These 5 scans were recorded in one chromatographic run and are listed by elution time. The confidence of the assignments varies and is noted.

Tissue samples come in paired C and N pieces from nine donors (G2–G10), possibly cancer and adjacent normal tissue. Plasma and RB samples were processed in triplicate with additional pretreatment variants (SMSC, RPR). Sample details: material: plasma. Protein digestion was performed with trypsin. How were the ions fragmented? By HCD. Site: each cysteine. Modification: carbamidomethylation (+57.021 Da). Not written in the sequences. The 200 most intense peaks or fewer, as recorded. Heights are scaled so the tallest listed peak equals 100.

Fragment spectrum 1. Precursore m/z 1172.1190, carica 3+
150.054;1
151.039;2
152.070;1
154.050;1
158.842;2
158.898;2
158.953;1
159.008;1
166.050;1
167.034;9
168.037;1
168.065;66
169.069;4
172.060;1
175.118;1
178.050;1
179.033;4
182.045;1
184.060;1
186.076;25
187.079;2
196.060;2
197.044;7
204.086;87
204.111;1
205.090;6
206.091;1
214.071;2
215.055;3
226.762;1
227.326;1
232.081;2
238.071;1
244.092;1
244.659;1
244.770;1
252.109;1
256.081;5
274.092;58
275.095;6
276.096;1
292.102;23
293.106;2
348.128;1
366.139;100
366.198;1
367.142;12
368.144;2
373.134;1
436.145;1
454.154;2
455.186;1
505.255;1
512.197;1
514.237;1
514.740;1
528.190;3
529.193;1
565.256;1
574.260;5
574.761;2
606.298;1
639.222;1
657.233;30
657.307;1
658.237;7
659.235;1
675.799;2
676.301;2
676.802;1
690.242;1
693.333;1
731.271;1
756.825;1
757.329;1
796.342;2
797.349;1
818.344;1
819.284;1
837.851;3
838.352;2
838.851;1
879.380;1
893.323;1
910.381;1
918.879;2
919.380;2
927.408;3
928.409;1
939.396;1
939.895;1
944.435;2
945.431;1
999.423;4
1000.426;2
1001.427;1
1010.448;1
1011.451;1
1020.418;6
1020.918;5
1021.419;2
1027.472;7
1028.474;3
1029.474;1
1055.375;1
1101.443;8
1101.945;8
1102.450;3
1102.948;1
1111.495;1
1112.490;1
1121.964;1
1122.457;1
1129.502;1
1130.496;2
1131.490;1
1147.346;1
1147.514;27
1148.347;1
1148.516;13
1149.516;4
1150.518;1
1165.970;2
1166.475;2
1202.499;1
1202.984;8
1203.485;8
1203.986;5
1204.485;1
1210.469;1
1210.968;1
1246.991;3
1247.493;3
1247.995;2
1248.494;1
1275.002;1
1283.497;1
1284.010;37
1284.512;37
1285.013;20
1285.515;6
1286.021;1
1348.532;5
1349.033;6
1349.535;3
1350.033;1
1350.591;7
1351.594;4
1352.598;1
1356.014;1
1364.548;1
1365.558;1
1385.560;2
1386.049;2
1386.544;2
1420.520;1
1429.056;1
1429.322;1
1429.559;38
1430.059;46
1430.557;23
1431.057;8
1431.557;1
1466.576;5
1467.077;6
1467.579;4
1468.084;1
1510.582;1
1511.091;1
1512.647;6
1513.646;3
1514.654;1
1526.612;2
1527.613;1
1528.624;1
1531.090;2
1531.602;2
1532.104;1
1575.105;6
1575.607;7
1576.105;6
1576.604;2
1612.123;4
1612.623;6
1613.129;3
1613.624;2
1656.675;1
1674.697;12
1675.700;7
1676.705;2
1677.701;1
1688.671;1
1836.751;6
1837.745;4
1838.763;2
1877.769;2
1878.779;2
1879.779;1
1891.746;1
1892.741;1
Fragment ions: no assignments
Sequence: unassigned

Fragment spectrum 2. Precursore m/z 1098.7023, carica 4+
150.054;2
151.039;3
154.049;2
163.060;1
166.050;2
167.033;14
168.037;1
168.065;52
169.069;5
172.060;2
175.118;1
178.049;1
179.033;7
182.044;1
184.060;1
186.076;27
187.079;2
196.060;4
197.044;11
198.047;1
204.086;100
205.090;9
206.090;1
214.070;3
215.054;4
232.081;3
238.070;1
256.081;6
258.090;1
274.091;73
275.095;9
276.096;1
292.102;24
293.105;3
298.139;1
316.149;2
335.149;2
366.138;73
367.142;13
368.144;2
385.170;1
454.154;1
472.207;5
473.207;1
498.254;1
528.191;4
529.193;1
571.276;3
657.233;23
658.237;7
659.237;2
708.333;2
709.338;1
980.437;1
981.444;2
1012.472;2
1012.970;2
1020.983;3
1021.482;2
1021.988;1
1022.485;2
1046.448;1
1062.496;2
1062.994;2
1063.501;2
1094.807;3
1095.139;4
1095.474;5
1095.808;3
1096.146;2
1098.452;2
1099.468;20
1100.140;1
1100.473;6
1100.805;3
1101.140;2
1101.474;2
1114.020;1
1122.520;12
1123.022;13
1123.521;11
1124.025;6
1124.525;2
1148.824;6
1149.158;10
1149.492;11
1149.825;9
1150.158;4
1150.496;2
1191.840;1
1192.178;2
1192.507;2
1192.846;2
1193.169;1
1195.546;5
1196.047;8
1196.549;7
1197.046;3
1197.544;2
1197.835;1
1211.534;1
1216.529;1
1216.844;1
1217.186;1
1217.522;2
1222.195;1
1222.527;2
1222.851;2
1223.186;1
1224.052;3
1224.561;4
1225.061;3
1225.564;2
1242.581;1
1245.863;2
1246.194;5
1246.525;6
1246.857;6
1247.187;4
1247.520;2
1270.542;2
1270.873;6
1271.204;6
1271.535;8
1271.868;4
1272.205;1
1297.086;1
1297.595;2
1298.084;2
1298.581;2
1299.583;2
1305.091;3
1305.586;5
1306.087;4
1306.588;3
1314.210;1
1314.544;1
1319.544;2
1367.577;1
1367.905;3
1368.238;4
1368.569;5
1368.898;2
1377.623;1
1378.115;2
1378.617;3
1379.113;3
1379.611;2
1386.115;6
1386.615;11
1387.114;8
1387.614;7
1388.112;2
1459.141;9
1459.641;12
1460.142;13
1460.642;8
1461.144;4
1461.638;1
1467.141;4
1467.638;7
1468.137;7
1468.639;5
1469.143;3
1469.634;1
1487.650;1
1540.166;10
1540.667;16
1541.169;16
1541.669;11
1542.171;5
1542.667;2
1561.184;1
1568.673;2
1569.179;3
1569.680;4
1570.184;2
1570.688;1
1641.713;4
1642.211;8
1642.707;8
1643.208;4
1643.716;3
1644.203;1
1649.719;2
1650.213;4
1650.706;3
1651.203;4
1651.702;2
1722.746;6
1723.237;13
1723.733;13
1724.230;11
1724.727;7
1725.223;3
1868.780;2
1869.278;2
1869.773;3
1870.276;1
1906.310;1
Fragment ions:
168.065 → ox HexNAc-2H2O
169.069 → ox HexNAc-2H2O M+1
175.118 → y1
186.076 → ox HexNAc-H2O
187.079 → ox HexNAc-H2O M+1
204.086 → ox HexNAc
205.090 → ox HexNAc M+1
206.090 → ox HexNAc M+2
274.091 → ox NeuAc-H2O
275.095 → ox NeuAc-H2O M+1
276.096 → ox NeuAc-H2O M+2
292.102 → ox NeuAc
293.105 → ox NeuAc M+1
298.139 → b3-H2O
316.149 → b3
335.149 → y2
366.138 → ox HexHexNAc
367.142 → ox HexHexNAc M+1
368.144 → ox HexHexNAc M+2
472.207 → y3
473.207 → y3 M+1
498.254 → b5-H2O
528.191 → ox Hex2HexNAc
529.193 → ox Hex2HexNAc M+1
571.276 → y4
657.233 → ox HexHexNAcNeuAc
658.237 → ox HexHexNAcNeuAc M+1
659.237 → ox HexHexNAcNeuAc M+2
708.333 → y5
709.338 → y5 M+1
981.444 → y7
1020.983 → Y0²⁺
1021.482 → Y0²⁺ M+1
1021.988 → Y0²⁺ M+2
1022.485 → Y0²⁺ M+3
1122.520 → Y1²⁺
1123.022 → Y1²⁺ M+1
1123.521 → Y1²⁺ M+2
1124.025 → Y1²⁺ M+3
1195.546 → Y1+Fuc²⁺
1196.047 → Y1+Fuc²⁺ M+1
1196.549 → Y1+Fuc²⁺ M+2
1197.046 → Y1+Fuc²⁺ M+3
1211.534 → y9
1224.052 → Y2²⁺
1224.561 → Y2²⁺ M+1
1225.061 → Y2²⁺ M+2
1225.564 → Y2²⁺ M+3
1297.086 → Y2+Fuc²⁺
1297.595 → Y2+Fuc²⁺ M+1
1305.091 → Y3²⁺
1305.586 → Y3²⁺ M+1
1306.087 → Y3²⁺ M+2
1306.588 → Y3²⁺ M+3
1386.115 → Y4²⁺
1386.615 → Y4²⁺ M+1
1387.114 → Y4²⁺ M+2
1387.614 → Y4²⁺ M+3
1467.141 → Y5²⁺
1467.638 → Y5²⁺ M+1
1468.137 → Y5²⁺ M+2
1468.639 → Y5²⁺ M+3
Sequence: LSDLSIN[Glycan:HexNAc4Hex5Fuc1NeuAc2]STECLHVHCR
Assignment confidence: 0.90
Mass error: -0.4 ppm

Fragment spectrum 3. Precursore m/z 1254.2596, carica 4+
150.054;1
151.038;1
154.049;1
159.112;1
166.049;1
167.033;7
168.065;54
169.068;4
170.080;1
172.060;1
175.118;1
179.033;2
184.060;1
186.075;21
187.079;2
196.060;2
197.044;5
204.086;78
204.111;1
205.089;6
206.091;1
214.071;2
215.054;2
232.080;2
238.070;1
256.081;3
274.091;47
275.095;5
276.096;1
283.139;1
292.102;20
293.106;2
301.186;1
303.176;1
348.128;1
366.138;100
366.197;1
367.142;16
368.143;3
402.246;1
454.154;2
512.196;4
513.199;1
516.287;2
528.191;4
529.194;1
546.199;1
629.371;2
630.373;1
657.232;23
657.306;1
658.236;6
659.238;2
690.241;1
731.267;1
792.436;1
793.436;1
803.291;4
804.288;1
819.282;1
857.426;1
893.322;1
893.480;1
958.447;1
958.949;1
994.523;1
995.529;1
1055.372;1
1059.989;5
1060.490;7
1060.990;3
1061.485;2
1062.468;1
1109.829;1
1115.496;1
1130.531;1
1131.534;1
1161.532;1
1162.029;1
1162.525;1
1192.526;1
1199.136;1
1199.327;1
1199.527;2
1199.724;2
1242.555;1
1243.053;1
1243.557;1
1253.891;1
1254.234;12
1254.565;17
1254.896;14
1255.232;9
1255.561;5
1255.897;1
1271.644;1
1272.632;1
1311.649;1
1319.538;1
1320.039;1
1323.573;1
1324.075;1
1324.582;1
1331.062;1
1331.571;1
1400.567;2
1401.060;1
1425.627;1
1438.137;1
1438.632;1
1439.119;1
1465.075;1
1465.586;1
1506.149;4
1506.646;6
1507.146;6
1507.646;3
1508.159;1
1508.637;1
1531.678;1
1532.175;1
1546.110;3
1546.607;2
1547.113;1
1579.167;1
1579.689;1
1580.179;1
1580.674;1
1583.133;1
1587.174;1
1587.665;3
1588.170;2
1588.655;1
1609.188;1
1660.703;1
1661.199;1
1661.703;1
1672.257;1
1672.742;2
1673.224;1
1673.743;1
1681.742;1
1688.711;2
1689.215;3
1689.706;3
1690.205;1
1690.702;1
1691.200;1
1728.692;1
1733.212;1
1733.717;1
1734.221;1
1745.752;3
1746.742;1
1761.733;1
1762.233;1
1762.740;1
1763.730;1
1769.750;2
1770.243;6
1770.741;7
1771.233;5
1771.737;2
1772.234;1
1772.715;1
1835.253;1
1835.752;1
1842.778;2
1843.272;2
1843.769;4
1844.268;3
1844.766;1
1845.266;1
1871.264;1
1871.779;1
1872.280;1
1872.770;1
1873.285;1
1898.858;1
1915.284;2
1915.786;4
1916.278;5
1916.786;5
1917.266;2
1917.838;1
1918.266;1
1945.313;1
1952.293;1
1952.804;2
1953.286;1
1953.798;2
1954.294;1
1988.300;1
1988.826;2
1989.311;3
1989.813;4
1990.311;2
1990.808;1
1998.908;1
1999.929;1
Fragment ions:
168.065 → ox HexNAc-2H2O
169.068 → ox HexNAc-2H2O M+1
175.118 → y1
186.075 → ox HexNAc-H2O
187.079 → ox HexNAc-H2O M+1
204.086 → ox HexNAc
205.089 → ox HexNAc M+1
206.091 → ox HexNAc M+2
274.091 → ox NeuAc-H2O
275.095 → ox NeuAc-H2O M+1
276.096 → ox NeuAc-H2O M+2
292.102 → ox NeuAc
293.106 → ox NeuAc M+1
366.138 → ox HexHexNAc
367.142 → ox HexHexNAc M+1
368.143 → ox HexHexNAc M+2
512.196 → ox HexHexNAcFuc
513.199 → ox HexHexNAcFuc M+1
516.287 → y4
528.191 → ox Hex2HexNAc
529.194 → ox Hex2HexNAc M+1
629.371 → y5
630.373 → y5 M+1
657.232 → ox HexHexNAcNeuAc
658.236 → ox HexHexNAcNeuAc M+1
659.238 → ox HexHexNAcNeuAc M+2
792.436 → y6
793.436 → y6 M+1
893.480 → y7
1059.989 → Y1²⁺
1060.490 → Y1²⁺ M+1
1060.990 → Y1²⁺ M+2
1061.485 → Y1²⁺ M+3
1242.555 → Y3²⁺
1243.053 → Y3²⁺ M+1
1243.557 → Y3²⁺ M+2
Sequence: QDQCIYNTTYLNVQR carrying about 3098 Da of N-glycan of unsettled composition
Assignment confidence: 0.90

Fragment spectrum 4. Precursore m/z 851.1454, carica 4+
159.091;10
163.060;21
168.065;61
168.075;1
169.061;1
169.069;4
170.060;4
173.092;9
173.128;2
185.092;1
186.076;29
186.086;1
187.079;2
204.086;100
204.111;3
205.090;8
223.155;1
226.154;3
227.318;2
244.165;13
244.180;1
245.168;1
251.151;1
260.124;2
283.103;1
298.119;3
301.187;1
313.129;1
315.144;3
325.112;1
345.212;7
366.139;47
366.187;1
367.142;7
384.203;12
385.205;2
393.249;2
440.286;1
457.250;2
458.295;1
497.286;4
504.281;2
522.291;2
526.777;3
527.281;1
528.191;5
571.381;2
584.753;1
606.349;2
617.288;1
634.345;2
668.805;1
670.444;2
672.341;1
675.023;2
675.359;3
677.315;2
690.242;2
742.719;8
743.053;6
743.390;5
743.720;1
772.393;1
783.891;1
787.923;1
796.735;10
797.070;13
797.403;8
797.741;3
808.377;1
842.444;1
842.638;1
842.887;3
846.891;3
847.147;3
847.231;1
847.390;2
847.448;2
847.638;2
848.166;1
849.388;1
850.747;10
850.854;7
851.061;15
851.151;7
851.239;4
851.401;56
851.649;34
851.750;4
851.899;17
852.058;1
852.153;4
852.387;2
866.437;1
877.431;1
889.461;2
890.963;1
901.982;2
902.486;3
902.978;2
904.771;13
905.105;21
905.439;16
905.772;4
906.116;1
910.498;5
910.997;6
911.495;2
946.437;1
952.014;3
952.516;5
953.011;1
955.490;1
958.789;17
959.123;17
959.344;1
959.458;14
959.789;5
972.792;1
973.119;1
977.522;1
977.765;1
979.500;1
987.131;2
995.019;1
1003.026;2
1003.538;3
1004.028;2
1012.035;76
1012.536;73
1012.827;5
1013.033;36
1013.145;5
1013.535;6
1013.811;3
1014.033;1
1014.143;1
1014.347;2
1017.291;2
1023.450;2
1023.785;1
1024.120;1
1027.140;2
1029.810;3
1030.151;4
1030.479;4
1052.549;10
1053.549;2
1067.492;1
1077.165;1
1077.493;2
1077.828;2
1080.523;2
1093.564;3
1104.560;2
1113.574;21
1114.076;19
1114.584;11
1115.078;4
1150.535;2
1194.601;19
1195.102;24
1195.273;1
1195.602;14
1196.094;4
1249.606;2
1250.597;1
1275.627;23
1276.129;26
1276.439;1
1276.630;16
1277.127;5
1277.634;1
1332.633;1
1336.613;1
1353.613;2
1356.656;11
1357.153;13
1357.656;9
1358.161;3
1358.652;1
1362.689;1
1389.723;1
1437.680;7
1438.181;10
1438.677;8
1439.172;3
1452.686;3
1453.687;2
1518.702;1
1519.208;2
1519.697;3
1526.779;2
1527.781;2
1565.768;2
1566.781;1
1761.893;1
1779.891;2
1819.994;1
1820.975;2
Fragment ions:
159.091 → immonium W
168.065 → ox HexNAc-2H2O
169.069 → ox HexNAc-2H2O M+1
186.076 → ox HexNAc-H2O
187.079 → ox HexNAc-H2O M+1
204.086 → ox HexNAc
205.090 → ox HexNAc M+1
223.155 → int. HI-CO
226.154 → y2-H2O
244.165 → y2
245.168 → y2 M+1
251.151 → int. HI
345.212 → y3
366.139 → ox HexHexNAc
367.142 → ox HexHexNAc M+1
384.203 → b3
385.205 → b3 M+1
440.286 → y4-H2O
497.286 → b4
528.191 → ox Hex2HexNAc
571.381 → y5
606.349 → a5
634.345 → b5
670.444 → y6
675.023 → Y1³⁺
675.359 → Y1³⁺ M+1
742.719 → Y2³⁺
743.053 → Y2³⁺ M+1
743.390 → Y2³⁺ M+2
743.720 → Y2³⁺ M+3
796.735 → Y3³⁺
797.070 → Y3³⁺ M+1
797.403 → Y3³⁺ M+2
797.741 → Y3³⁺ M+3
877.431 → b7
904.771 → Y5³⁺
905.105 → Y5³⁺ M+1
905.439 → Y5³⁺ M+2
905.772 → Y5³⁺ M+3
910.498 → Y0²⁺
910.997 → Y0²⁺ M+1
911.495 → Y0²⁺ M+2
1012.035 → Y1²⁺
1012.536 → Y1²⁺ M+1
1013.033 → Y1²⁺ M+2
1013.535 → Y1²⁺ M+3
1113.574 → Y2²⁺
1114.076 → Y2²⁺ M+1
1114.584 → Y2²⁺ M+2
1115.078 → Y2²⁺ M+3
1150.535 → b9
1194.601 → Y3²⁺
1195.102 → Y3²⁺ M+1
1195.602 → Y3²⁺ M+2
1196.094 → Y3²⁺ M+3
1249.606 → b10
1275.627 → Y4²⁺
1276.129 → Y4²⁺ M+1
1276.630 → Y4²⁺ M+2
1277.127 → Y4²⁺ M+3
1356.656 → Y5²⁺
1357.153 → Y5²⁺ M+1
1357.656 → Y5²⁺ M+2
1358.161 → Y5²⁺ M+3
1362.689 → b11
Sequence: VFHIHN[Glycan:HexNAc3Hex6]ESWVLLTPK
Assignment confidence: 0.90
Mass error: +5.7 ppm

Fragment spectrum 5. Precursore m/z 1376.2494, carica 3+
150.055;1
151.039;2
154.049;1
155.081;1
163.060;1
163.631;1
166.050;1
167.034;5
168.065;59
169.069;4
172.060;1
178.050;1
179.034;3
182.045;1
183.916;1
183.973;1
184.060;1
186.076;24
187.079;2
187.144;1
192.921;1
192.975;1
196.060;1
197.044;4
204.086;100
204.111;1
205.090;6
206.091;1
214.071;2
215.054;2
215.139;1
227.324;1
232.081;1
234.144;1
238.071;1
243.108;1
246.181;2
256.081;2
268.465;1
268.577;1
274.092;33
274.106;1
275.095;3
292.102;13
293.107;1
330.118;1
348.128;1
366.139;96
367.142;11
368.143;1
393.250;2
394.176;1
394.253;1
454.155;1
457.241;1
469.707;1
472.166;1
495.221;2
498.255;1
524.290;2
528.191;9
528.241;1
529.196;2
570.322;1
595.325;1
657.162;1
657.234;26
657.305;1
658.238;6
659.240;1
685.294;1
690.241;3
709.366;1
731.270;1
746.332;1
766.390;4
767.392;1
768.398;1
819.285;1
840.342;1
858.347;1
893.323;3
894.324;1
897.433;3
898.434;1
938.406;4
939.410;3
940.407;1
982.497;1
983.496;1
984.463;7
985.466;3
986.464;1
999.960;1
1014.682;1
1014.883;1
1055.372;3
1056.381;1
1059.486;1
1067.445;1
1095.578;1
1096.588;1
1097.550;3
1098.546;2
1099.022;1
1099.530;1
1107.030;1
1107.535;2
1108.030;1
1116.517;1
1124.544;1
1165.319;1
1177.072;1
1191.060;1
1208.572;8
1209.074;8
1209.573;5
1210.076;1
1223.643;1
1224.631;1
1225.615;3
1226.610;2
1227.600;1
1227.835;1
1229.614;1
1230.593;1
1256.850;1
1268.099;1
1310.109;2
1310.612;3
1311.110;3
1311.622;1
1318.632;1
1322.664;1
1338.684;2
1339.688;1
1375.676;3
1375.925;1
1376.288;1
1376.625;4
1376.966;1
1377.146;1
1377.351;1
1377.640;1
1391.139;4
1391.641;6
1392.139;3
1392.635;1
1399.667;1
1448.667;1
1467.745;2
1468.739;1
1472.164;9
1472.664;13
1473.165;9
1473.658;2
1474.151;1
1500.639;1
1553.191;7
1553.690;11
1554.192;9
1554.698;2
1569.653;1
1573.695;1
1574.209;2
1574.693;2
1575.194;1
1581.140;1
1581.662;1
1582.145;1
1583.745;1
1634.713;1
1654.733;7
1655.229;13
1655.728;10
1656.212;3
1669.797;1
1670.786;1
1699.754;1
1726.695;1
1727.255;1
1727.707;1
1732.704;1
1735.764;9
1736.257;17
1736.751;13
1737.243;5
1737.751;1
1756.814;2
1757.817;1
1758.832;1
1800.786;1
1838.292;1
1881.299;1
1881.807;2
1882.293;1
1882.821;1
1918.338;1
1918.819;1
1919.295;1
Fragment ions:
168.065 → ox HexNAc-2H2O
169.069 → ox HexNAc-2H2O M+1
186.076 → ox HexNAc-H2O
187.079 → ox HexNAc-H2O M+1
187.144 → a2
204.086 → ox HexNAc
205.090 → ox HexNAc M+1
206.091 → ox HexNAc M+2
243.108 → int. NQ
246.181 → y2
274.092 → ox NeuAc-H2O
275.095 → ox NeuAc-H2O M+1
292.102 → ox NeuAc
293.107 → ox NeuAc M+1
366.139 → ox HexHexNAc
367.142 → ox HexHexNAc M+1
368.143 → ox HexHexNAc M+2
393.250 → y3
394.253 → y3 M+1
457.241 → b4
524.290 → y4
528.191 → ox Hex2HexNAc
529.196 → ox Hex2HexNAc M+1
595.325 → y5
657.234 → ox HexHexNAcNeuAc
658.238 → ox HexHexNAcNeuAc M+1
659.240 → ox HexHexNAcNeuAc M+2
766.390 → y7
767.392 → y7 M+1
768.398 → y7 M+2
897.433 → y8
898.434 → y8 M+1
984.463 → y9
985.466 → y9 M+1
986.464 → y9 M+2
1097.550 → y10
1098.546 → y10 M+1
1107.030 → Y0²⁺
1107.535 → Y0²⁺ M+1
1108.030 → Y0²⁺ M+2
1208.572 → y11-NH3
1209.573 → y11-NH3 M+1
1225.615 → y11
1226.610 → y11 M+1
1310.109 → Y2²⁺
1310.612 → Y2²⁺ M+1
1311.110 → Y2²⁺ M+2
1311.622 → Y2²⁺ M+3
1338.684 → y12
1339.688 → y12 M+1
1391.139 → Y3²⁺
1391.641 → Y3²⁺ M+1
1392.139 → Y3²⁺ M+2
1392.635 → Y3²⁺ M+3
1467.745 → y13
1468.739 → y13 M+1
1472.164 → Y4²⁺
1472.664 → Y4²⁺ M+1
1473.165 → Y4²⁺ M+2
1473.658 → Y4²⁺ M+3
1553.191 → Y5²⁺
1553.690 → Y5²⁺ M+1
1554.192 → Y5²⁺ M+2
1554.698 → Y5²⁺ M+3
1756.814 → y16
1757.817 → y16 M+1
1758.832 → y16 M+2
Sequence: TLN[Glycan:HexNAc4Hex5NeuAc1]QSSDELQLSMGNAMFVK
Assignment confidence: 0.90
Mass error: -0.3 ppm